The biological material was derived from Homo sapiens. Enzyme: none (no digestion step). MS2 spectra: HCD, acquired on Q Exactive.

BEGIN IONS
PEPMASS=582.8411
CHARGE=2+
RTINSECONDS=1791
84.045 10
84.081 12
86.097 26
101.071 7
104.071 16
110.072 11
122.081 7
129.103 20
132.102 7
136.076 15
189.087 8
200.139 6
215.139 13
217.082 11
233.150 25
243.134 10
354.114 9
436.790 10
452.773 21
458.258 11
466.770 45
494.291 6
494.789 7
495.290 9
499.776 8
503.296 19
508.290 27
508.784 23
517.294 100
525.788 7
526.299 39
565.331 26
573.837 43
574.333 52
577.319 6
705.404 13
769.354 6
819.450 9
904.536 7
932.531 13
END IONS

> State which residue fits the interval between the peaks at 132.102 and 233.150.
The two peaks differ by 101.048; this matches threonine (T), residue mass 101.048.

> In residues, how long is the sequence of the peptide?
Residue count: 9.

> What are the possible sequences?
YERKKNLTL
Chance of being right: 0.99
Lower-ranked matches: none close

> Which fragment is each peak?
84.045 imm E-H2O; 84.081 imm K-NH3; 86.097 imm L/I; 132.102 y1; 136.076 imm Y; 215.139 y2-H2O; 233.150 y2; 436.790 y7 2+; 458.258 b7-NH3 2+; 466.770 b7 2+; 508.290 b8-H2O 2+; 508.784 b8-NH3 2+; 517.294 b8 2+; 573.837 p-H2O 2+; 574.333 p-NH3 2+; 705.404 b5; 819.450 b6; 904.536 a7; 932.531 b7